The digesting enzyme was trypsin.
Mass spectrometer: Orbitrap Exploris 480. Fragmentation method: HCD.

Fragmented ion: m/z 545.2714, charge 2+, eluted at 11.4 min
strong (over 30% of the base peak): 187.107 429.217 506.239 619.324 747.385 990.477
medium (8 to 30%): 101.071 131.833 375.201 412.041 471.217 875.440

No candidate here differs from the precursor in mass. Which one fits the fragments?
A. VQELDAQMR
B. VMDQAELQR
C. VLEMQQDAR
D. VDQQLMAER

Answer: D, VDQQLMAER. Matches (b and y ions) = 1 for A, 1 for B, 1 for C and 7 for D.

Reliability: confident
Peak annotations: 375.201 y3; 506.239 y4; 619.324 y5; 747.385 y6; 875.440 y7; 990.477 y8; 471.217 b4; 429.217 y7-H2O++; 187.107 a2; 101.071 immonium Q